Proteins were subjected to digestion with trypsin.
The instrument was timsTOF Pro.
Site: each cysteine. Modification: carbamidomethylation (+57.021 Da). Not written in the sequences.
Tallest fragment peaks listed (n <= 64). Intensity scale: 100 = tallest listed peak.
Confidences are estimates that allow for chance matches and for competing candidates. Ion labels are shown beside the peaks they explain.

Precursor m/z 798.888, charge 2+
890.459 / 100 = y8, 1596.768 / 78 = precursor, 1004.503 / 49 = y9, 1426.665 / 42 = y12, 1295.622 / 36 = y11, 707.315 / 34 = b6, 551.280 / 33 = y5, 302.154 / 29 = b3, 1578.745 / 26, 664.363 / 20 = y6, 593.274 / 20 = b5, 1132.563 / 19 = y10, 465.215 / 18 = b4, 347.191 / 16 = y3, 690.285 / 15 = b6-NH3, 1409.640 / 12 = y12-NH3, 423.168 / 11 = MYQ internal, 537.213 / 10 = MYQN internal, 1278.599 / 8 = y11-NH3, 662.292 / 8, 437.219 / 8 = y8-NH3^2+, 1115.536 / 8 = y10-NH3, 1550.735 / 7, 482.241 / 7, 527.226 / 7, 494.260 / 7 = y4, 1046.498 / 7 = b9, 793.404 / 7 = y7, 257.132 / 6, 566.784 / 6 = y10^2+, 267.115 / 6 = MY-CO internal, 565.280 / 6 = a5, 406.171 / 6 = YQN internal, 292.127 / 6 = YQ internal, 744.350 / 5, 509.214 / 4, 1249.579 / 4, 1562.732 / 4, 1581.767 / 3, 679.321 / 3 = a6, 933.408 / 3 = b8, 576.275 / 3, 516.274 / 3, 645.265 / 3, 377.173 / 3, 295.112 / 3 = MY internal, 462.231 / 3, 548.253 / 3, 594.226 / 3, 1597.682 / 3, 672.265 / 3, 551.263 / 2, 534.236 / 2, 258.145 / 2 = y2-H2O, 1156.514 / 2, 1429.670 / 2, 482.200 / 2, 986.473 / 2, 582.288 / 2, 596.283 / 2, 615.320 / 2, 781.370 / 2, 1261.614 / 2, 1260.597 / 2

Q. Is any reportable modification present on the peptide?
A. The answer is no.

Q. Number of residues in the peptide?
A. 14 residues.

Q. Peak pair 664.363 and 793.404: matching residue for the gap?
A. Observed 129.041, residue mass 129.043, matched to glutamate (E).

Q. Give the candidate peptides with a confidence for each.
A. GIMYQNPELGFAEK
Conf.: near certain, 99%

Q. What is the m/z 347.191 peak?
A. Peak m/z 347.191 -> y3: the last 3 residues (AEK), charge 1+.

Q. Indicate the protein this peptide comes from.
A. Orotidine-5'-phosphate decarboxylase (Amuc_1223, B2URG3), residues 237 to 250.